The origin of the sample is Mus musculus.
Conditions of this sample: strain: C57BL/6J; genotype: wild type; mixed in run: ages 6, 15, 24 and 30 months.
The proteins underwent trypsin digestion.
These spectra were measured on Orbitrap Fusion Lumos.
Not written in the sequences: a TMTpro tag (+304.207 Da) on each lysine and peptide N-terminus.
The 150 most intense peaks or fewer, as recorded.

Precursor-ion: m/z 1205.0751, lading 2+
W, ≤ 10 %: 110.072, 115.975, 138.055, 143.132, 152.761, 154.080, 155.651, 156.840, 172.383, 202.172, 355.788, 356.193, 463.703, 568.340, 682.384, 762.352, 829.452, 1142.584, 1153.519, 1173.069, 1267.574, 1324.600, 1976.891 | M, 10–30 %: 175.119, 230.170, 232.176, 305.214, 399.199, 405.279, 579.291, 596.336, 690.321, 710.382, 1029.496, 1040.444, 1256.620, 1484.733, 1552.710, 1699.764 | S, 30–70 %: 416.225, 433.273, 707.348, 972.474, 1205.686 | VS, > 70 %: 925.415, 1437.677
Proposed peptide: QYNFDGLNLDW[Dioxidation]QYPGSR [0.90]
Modified residues: dioxidation on W11
Chemical formula: C102[13C]7H154N26[15N]2O34
Theoretical neutral mass: 2408.1358 Da
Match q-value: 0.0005
Order not fixed by the main ion series: P14-S16
Labelled peaks: 1437.68 y12 | 925.42 y7 | 433.27 b1 | 416.23 y4 | 972.47 b5 | 707.35 y6 | 399.20 y4-NH3 | 405.28 a1 | 710.38 b3 | 305.21 tag ion | 175.12 y1 | 1552.71 y13 | 690.32 y6-NH3 | 1040.44 y8 | 1256.62 b8 | 1484.73 b10 | 579.29 y5 | 596.34 b2 | 1029.50 b6 | 1699.76 y14 | 568.34 a2 | 1267.57 y10 | 1976.89 y16 | 682.38 a3 | 1142.58 b7 | 1153.52 y9